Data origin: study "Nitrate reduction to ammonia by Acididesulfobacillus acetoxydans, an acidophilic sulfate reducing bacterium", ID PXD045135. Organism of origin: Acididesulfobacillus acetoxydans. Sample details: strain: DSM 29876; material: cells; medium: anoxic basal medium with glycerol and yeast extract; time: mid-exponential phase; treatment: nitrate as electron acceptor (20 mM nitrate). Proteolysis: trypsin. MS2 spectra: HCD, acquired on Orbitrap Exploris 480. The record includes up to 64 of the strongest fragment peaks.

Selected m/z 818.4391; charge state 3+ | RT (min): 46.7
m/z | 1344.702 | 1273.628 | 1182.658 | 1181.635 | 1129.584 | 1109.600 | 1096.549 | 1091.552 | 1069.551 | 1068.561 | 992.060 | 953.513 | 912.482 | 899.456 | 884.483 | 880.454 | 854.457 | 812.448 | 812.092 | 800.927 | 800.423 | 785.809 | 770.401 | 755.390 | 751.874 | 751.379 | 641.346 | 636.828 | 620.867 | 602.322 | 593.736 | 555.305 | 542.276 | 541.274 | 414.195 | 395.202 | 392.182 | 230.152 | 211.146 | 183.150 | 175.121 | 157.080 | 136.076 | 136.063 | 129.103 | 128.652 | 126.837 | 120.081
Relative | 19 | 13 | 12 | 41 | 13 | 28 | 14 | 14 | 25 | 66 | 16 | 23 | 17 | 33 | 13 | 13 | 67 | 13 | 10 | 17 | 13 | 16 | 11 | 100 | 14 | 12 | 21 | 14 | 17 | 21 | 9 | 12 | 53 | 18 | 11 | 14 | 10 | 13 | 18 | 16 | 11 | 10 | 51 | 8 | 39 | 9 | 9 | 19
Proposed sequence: TKEPGSLGEPLYLDVVNVFYGR
Confidence: 99%
Molecular formula: C113H173N27O34
Calculated mass: 2452.2638 Da
Precursor error: +12.9 ppm
Cleavages seen: 13 of 21
From protein: Pyruvate:ferredoxin oxidoreductase (DEACI_1060, A0A8S0XVN2)
Location: 330-351
Species: Acididesulfobacillus acetoxydans
Observed mass: 2452.295 Da
Order not fixed by the main ion series: T1-K2, E3-G8, P10-L11, Y20-G21
Annotation: 755.390: y6; 854.457: y7; 1068.561: y9; 542.276: y4; 136.076: imm Y; 1181.635: y10; 899.456: b9; 1109.600: b11; 953.513: y8; 602.322: internal PLYLD; 641.346: y5; 1344.702: y11; 120.081: imm F; 211.146: internal PL; 800.927: b15^2 iso1; 183.150: internal PL-CO; 395.202: y3; 1091.552: b11-H2O; 636.828: b12^2; 800.423: b15^2; 230.152: b2; 555.305: b11^2; 175.121: y1; 770.401: b8; 392.182: internal YLD